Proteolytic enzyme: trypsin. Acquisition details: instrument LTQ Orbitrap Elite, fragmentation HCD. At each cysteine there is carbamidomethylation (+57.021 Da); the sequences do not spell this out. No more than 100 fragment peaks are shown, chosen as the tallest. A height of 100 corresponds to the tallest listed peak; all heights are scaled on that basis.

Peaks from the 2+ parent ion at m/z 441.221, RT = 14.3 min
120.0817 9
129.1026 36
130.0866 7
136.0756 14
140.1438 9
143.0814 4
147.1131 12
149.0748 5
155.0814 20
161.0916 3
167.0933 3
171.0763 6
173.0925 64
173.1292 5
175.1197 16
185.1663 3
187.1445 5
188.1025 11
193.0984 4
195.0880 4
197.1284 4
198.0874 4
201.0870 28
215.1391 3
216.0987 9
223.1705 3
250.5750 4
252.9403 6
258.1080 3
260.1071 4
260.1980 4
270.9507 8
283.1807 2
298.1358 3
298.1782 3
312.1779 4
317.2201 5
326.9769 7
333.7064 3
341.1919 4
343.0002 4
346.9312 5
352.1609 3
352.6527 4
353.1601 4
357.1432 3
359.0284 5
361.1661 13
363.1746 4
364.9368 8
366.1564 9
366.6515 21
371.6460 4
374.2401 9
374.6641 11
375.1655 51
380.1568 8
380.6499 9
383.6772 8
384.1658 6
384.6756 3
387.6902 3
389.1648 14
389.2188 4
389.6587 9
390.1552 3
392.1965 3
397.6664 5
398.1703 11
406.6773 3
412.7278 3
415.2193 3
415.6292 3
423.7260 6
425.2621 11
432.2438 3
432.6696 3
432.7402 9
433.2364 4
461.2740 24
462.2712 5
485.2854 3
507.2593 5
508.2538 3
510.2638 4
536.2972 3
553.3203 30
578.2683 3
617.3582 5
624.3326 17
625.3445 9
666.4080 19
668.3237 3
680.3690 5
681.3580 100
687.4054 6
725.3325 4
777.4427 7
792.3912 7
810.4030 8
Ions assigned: y1-H2O (129.1026), y1-NH3 (130.0866), imm. Y (136.0756), y1 (147.1131), a2 (173.0925), b2 (201.0870), b3 (258.1080), y2 (260.1980), y3 (317.2201), y4 (374.2401), y5 (461.2740), y6 (624.3326), y7 (681.3580), y8-H2O (792.3912), y8 (810.4030)
Match: AEGYSGGLK, 0.99
Chemical formula: C38H60N10O14
Share of listed intensity explained: 37%
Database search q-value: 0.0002
Residues whose order the peaks leave open: none